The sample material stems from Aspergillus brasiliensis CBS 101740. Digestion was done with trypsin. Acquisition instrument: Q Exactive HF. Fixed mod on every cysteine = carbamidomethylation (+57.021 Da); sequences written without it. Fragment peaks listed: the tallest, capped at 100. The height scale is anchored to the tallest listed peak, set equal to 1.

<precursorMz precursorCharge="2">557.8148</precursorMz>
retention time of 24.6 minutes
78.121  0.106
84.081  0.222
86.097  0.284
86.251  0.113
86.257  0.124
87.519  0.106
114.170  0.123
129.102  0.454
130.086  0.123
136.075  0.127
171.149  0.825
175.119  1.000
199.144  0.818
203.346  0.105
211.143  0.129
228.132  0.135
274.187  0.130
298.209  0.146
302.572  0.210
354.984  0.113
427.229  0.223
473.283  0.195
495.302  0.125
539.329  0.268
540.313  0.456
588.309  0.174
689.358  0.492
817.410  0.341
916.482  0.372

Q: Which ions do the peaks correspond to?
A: [(86.097, "L/I immonium"), (171.149, "a2"), (175.119, "y1"), (199.144, "b2"), (228.132, "internal VQ"), (298.209, "b3"), (473.283, "y4"), (588.309, "y5"), (689.358, "y6"), (817.410, "y7"), (916.482, "y8")]

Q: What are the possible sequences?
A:
#1 VVVQTDGQLR 0.99

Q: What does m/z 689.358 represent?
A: The peak at m/z 689.358 is the ion y6, which here means the last 6 residues (TDGQLR), charge 1+.

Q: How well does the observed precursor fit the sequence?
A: Expected m/z 557.8144; deviation +0.7 ppm.

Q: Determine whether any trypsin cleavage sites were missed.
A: There are none.